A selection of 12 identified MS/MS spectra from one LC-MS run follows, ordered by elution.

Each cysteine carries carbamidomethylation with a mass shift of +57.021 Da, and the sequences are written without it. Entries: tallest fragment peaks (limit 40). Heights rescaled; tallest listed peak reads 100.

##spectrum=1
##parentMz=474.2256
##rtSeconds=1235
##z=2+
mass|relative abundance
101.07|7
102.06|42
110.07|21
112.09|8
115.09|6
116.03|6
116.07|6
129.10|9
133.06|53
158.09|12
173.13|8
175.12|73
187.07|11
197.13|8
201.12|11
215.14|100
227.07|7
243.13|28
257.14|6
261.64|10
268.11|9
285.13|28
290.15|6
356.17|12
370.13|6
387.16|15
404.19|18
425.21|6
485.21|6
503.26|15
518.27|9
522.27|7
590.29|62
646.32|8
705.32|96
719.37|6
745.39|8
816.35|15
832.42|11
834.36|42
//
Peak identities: 215.14: a2 | 705.32: y6 | 175.12: y1 | 590.29: y5 | 834.36: y7 | 102.06: imm(E) | 243.13: b2 | 404.19: y3 | 503.26: y4 | 387.16: y3-NH3 | 816.35: y7-H2O | 158.09: y1-NH3 | 112.09: imm(R-NH3) | 290.15: y2
Possible sequences:
* LEDSVNDR	0.99
Theoretical neutral mass: 946.4356 Da
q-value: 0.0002
Apparently also in the isolation window: ISVQTQNR, charge 2, m/z 473.26; its peaks: 201.12: b2 | 518.27: y4 | 646.32: y5 | 745.39: y6 | 832.42: y7

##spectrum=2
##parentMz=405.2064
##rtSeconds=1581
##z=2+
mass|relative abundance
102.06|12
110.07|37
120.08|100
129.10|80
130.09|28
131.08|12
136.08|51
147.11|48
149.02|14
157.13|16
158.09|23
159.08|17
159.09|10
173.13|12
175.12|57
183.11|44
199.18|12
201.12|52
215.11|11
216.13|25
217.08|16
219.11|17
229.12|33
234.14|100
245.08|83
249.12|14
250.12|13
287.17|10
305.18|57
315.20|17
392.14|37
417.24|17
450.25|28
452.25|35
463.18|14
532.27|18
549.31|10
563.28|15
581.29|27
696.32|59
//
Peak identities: 234.14: y2 | 120.08: imm(F) | 245.08: int DE | 129.10: y1-H2O | 696.32: y6 | 305.18: y3 | 201.12: a2 | 147.11: y1 | 392.14: int DEF | 452.25: y4 | 229.12: b2 | 130.09: y1-NH3 | 581.29: y5 | 216.13: y2-H2O | 159.08: int AS | 219.11: int FA | 217.08: int DE-CO | 563.28: y5-H2O | 463.18: int DEFA | 131.08: int AS-CO | 102.06: imm(E) | 287.17: y3-H2O
Possible sequences:
* LDEFASK	0.99
Theoretical neutral mass: 808.3967 Da
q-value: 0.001

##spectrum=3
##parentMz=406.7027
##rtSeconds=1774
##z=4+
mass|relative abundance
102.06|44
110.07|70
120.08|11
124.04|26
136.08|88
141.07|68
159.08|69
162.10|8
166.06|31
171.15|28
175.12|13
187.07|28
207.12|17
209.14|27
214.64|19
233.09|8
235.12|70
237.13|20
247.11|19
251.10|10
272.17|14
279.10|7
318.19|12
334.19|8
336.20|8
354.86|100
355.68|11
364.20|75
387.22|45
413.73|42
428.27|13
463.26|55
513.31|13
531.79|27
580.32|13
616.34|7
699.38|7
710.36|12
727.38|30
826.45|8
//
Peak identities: 354.86: y9+++ | 136.08: imm(Y) | 364.20: y6++ | 235.12: int PH | 110.07: imm(H) | 159.08: a2 | 463.26: y8++ | 387.22: y10+++ | 102.06: imm(E) | 413.73: y7++ | 727.38: y6 | 187.07: b2 | 209.14: int HV-CO | 531.79: y9++ | 237.13: int HV | 214.64: y3++ | 207.12: int PH-CO | 272.17: y2 | 580.32: y10++ | 175.12: y1 | 428.27: y3 | 710.36: y6-NH3 | 355.68: y6-NH3++ | 251.10: int YD-CO | 336.20: int HVV | 826.45: y7 | 334.19: int PHV | 279.10: int YD
Possible sequences:
* GEYDPHVVPSDRPR	0.99
Theoretical neutral mass: 1622.7801 Da
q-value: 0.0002
Protein match: NAD(P)H-quinone oxidoreductase subunit I (ndhI, Q31NJ5)

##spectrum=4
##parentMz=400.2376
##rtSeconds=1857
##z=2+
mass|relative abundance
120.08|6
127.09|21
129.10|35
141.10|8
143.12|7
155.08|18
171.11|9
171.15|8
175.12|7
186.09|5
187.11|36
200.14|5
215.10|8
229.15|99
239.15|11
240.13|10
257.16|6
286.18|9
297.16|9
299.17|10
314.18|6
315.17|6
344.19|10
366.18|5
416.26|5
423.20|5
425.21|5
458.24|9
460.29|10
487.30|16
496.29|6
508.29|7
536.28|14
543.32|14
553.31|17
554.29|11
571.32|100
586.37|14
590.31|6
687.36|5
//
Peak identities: 571.32: b6 | 229.15: y2 | 127.09: int GP-CO | 155.08: int GP | 553.31: b6-H2O | 543.32: a6 | 239.15: b2-H2O | 554.29: b6-NH3 | 240.13: b2-NH3 | 299.17: int QGI | 297.16: b3-NH3 | 286.18: y3 | 171.11: int GI | 143.12: int GI-CO | 257.16: b2 | 315.17: int GISG | 314.18: b3 | 496.29: b5-H2O | 186.09: int QG
Possible sequences:
* KQGISGPL	0.98
Theoretical neutral mass: 798.4600 Da
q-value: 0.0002
Protein match: Cytochrome b6 (petB, Q54711)

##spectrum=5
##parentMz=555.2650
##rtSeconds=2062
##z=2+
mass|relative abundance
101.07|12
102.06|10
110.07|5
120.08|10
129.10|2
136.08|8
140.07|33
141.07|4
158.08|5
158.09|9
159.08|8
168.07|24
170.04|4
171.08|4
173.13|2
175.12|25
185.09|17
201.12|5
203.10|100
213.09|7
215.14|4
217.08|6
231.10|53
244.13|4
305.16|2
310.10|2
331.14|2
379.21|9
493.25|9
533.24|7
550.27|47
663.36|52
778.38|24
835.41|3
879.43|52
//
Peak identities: 203.10: a2 | 231.10: b2 | 663.36: y6 | 879.43: y8 | 550.27: y5 | 175.12: y1 | 778.38: y7 | 102.06: imm(E) | 120.08: imm(F) | 158.09: y1-NH3 | 493.25: y4 | 379.21: y3 | 533.24: y5-NH3 | 213.09: b2-H2O | 217.08: int TD | 305.16: y2-NH3
Possible sequences:
* TETDLGNGFR	0.99
Theoretical neutral mass: 1108.5149 Da
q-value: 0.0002

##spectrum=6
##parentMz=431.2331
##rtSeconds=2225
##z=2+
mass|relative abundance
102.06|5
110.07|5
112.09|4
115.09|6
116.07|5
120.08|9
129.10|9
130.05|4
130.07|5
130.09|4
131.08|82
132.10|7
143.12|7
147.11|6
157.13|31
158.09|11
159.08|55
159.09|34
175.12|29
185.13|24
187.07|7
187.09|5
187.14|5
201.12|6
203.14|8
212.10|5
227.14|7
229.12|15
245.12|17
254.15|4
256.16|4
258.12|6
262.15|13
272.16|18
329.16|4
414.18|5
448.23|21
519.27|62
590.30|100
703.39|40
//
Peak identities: 590.30: y5 | 131.08: a2 | 519.27: y4 | 159.08: b2 | 703.39: y6 | 159.09: imm(W) | 157.13: int AL-CO | 175.12: y1 | 185.13: int AL | 448.23: y3 | 272.16: b3 | 245.12: y2-NH3 | 262.15: y2 | 158.09: y1-NH3 | 258.12: int AW | 112.09: imm(R-NH3) | 256.16: int ALA | 329.16: int AAW | 254.15: b3-H2O
Possible sequences:
* SALAAWSR	0.99
Theoretical neutral mass: 860.4505 Da
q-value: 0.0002

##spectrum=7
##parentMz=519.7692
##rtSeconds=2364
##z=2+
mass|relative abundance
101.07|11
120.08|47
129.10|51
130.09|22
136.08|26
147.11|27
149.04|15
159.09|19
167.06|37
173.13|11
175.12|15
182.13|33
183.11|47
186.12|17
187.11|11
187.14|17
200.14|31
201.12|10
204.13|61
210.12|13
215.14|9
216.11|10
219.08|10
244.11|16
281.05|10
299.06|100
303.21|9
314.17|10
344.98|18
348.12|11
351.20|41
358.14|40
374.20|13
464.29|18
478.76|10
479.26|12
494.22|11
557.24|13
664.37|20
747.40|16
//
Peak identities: 204.13: y2 | 129.10: y1-H2O | 120.08: imm(F) | 351.20: y3 | 358.14: b3-NH3 | 200.14: a2 | 147.11: y1 | 130.09: y1-NH3 | 664.37: y6 | 464.29: y4 | 186.12: y2-H2O | 747.40: y7-CH4SO | 557.24: b5-H2O | 210.12: b2-H2O | 348.12: int M[Oxidation]AE | 101.07: a1 | 187.11: y2-NH3 | 314.17: int AEL
Possible sequences:
* QVM[Oxidation]AELFGK	0.99
Theoretical neutral mass: 1037.5216 Da
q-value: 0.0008
Protein match: Pyruvate dehydrogenase E1 component subunit alpha (pdhA, Q31LU5)

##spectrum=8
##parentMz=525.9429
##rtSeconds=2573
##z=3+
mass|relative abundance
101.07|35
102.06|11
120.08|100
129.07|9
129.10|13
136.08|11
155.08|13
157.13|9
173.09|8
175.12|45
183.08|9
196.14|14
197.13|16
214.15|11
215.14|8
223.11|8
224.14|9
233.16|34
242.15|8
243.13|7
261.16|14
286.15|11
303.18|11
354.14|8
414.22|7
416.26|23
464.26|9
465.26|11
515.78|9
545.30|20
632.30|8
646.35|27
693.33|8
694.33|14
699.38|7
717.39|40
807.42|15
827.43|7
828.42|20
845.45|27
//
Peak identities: 120.08: imm(F) | 175.12: y1 | 717.39: y6 | 101.07: imm(Q) | 233.16: a2 | 646.35: y5 | 845.45: y7 | 416.26: y3 | 545.30: y4 | 828.42: y7-NH3 | 261.16: b2 | 155.08: int AT-H2O | 286.15: y2-NH3 | 214.15: int IQ-CO | 303.18: y2 | 102.06: imm(E) | 242.15: int IQ | 215.14: int LE-CO | 632.30: b6 | 173.09: int AT | 827.43: y7-H2O | 243.13: int LE | 414.22: y7-H2O++ | 699.38: y6-H2O
Possible sequences:
* FLEANGVQATEIQR	0.99
Theoretical neutral mass: 1574.8053 Da
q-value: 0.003
Protein match: SIMPL domain-containing protein (Synpcc7942_2326, Q31KR3)

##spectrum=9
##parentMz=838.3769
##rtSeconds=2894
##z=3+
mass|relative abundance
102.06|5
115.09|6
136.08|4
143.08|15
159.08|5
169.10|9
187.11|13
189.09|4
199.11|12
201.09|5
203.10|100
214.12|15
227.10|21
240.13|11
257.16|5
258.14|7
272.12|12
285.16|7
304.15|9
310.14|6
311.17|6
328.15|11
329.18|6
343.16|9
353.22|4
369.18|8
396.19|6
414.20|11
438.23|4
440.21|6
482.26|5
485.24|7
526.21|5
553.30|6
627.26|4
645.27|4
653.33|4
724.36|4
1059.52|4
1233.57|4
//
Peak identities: 203.10: y2 | 227.10: int PE | 143.08: b2 | 214.12: b3 | 199.11: int TP | 272.12: int AAE | 328.15: int PET | 240.13: int APA | 414.20: b5 | 169.10: int AP | 304.15: y3 | 343.16: int AAAE | 369.18: int AEAP | 485.24: b6 | 285.16: b4 | 310.14: int PET-H2O | 311.17: int APAA | 553.30: int PAALEA | 396.19: b5-H2O | 115.09: a2 | 159.08: int AS | 102.06: imm(E) | 257.16: a4 | 201.09: int AE | 482.26: int PAALE | 353.22: int PAAL | 724.36: b9 | 189.09: int TS | 645.27: int PETSET | 653.33: b8
Possible sequences:
* AAAAEAPAALEASSDNPEPETSETPS	0.90
Theoretical neutral mass: 2512.1089 Da
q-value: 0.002
Protein match: Protein Thf1 (thf1, Q31MY4)

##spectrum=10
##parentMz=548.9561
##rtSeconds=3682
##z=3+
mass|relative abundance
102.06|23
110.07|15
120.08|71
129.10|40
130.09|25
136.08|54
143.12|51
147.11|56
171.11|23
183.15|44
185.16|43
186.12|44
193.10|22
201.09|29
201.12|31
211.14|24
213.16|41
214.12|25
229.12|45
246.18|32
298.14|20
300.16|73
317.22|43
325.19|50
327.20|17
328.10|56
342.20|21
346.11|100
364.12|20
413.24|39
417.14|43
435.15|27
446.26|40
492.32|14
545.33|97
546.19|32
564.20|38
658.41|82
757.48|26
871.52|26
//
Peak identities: 346.11: b3-H2O | 545.33: y5 | 658.41: y6 | 300.16: int VEA | 147.11: y1 | 143.12: int AV-CO | 325.19: int PLN | 229.12: int VE | 186.12: int NV-CO | 183.15: int PL-CO | 417.14: b4-H2O | 317.22: y3 | 185.16: int VI-CO | 213.16: int VI | 446.26: y4 | 129.10: y1-H2O | 413.24: int IVEA | 564.20: b5 | 246.18: y2 | 546.19: b5-H2O | 201.12: int VE-CO | 201.09: int AE | 435.15: b4 | 757.48: y7 | 871.52: y8 | 130.09: y1-NH3 | 214.12: int NV | 211.14: int PL | 102.06: a1 | 171.11: int AV | 342.20: int IVE | 298.14: int AEP | 364.12: b3 | 327.20: int LNV
Possible sequences:
* ESM[Oxidation]AEPLNVIVEAVK	0.99
Theoretical neutral mass: 1643.8440 Da
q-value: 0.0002
Protein match: Cell shape-determining protein MreB (mreB, Q31RI7)

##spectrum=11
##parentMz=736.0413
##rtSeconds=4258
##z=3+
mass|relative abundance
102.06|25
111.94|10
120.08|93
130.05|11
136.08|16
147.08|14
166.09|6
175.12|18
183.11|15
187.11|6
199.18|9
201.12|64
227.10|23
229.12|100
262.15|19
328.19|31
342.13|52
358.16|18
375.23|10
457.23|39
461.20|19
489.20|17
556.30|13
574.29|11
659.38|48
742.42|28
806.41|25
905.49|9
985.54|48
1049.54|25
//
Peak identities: 229.12: b2 | 120.08: imm(F) | 201.12: a2 | 342.13: int PED | 985.54: y10-CH4SO | 659.38: y6 | 457.23: b4 | 328.19: b3 | 742.42: y7-CH4SO | 806.41: y7 | 102.06: imm(E) | 1049.54: y10 | 227.10: int PE | 262.15: y2 | 175.12: y1 | 358.16: int EVE | 489.20: int PEDF | 556.30: b5 | 375.23: y3 | 905.49: y8 | 187.11: int SV
Possible sequences:
* VEVEVPEDFLGSVM[Oxidation]GNLISR	0.99
Theoretical neutral mass: 2205.0987 Da
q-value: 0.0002
Protein match: Elongation factor G (fusA, Q31PV4)

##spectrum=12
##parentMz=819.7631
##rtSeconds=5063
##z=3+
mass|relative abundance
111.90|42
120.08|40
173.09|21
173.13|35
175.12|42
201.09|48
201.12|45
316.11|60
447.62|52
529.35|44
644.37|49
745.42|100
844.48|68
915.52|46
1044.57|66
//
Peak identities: 745.42: y6 | 844.48: y7 | 1044.57: y9 | 316.11: b3 | 644.37: y5 | 201.09: b2 | 915.52: y8 | 201.12: int LS | 529.35: y4 | 175.12: y1 | 173.13: int LS-CO | 173.09: a2
Possible sequences:
* AEDAVEVLTDGLSIEAVTDQIIR	0.90
Theoretical neutral mass: 2456.2646 Da
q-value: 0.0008
Protein match: Bifunctional pantoate ligase/cytidylate kinase (panC/cmk, Q31P38)

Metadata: Sample organism: Synechococcus elongatus PCC 7942 = FACHB-805. The study examines how thylakoid membranes and photosynthetic complexes are formed in the cyanobacterium Synechococcus elongatus PCC 7942. Thylakoid biogenesis was modulated by light: cultures were grown 14 days under growth light or high light, then the high-light culture was moved to low light for 5 days. Thylakoid membrane proteomes were compared across these stages by label-free quantification. Sample details: strain: PCC 7942; material: isolated thylakoid membranes; genotype: wild type; medium: BG11; treatment: growth light (40 µmol photons m-2 s-1); time: 14 days. Protein cleavage by trypsin. Instrument of acquisition: Q Exactive.